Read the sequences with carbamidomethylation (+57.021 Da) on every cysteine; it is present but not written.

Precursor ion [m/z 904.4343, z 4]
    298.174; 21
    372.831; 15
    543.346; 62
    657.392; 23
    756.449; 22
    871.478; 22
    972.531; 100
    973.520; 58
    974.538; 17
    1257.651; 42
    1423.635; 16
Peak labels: [(543.346, "y5"), (657.392, "y6 +N"), (756.449, "y7 +V"), (871.478, "y8 +D"), (972.531, "y9 +T"), (1257.651, "y12 +GEV"), (298.174, "internal PLS")]
Proposed peptides:
  LGENVYAGSYPDPLSTAASDWYGEVTDVNPSIVK (60%)
Measured neutral mass: 3613.708 Da

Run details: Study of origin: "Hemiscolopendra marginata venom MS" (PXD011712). Sample from Hemiscolopendra marginata. Whole venom (5 ug) trypsin-digested (ProteoExtract kit), spiked with three E. coli standard proteins; nanoLC (Acclaim PepMap C18, 60 min gradient) on Q Exactive HF, data-dependent top-20 HCD, label-free. Recorded for this sample: material: whole venom; treatment: spiked with E. coli protein standards. The peptides result from digestion with trypsin.